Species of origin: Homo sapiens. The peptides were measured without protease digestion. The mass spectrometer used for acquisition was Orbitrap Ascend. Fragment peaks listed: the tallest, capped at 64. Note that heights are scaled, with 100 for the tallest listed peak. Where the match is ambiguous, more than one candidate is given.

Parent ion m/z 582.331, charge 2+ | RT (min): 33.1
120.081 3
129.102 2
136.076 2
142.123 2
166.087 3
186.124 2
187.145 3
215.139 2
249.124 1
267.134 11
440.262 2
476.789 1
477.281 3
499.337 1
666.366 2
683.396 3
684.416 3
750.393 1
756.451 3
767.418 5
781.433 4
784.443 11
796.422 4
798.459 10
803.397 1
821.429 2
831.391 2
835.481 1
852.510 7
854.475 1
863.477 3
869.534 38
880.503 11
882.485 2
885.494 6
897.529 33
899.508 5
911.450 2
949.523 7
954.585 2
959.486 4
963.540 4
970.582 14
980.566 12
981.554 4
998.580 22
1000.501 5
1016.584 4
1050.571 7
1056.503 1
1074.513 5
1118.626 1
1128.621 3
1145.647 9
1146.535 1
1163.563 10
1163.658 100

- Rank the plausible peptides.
  1. ITKRGQNVTF, probability 0.99

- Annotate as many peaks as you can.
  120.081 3 Imm-F
129.102 2 unassigned
136.076 2 unassigned
142.123 2 unassigned
166.087 3 y1
186.124 2 unassigned
187.145 3 a2
215.139 2 b2
249.124 1 y2-H2O
267.134 11 y2
440.262 2 b8-H2O²⁺
476.789 1 unassigned
477.281 3 unassigned
499.337 1 b4
666.366 2 unassigned
683.396 3 unassigned
684.416 3 b6
750.393 1 unassigned
756.451 3 unassigned
767.418 5 unassigned
781.433 4 b7-NH3
784.443 11 unassigned
796.422 4 unassigned
798.459 10 b7
803.397 1 unassigned
821.429 2 y7
831.391 2 unassigned
835.481 1 unassigned
852.510 7 unassigned
854.475 1 unassigned
863.477 3 unassigned
869.534 38 a8
880.503 11 b8-NH3
882.485 2 unassigned
885.494 6 unassigned
897.529 33 b8
899.508 5 unassigned
911.450 2 unassigned
949.523 7 y8
954.585 2 unassigned
959.486 4 unassigned
963.540 4 unassigned
970.582 14 a9
980.566 12 b9-H2O
981.554 4 b9-NH3
998.580 22 b9
1000.501 5 unassigned
1016.584 4 unassigned
1050.571 7 y9
1056.503 1 unassigned
1074.513 5 unassigned
1118.626 1 unassigned
1128.621 3 unassigned
1145.647 9 unassigned
1146.535 1 unassigned
1163.563 10 unassigned
1163.658 100 prec
Probable second peptide in the scan: YPNRNWKDA/2 at m/z 582.28, with b6 831.391, b7 959.486, y8 1000.501, b8 1074.513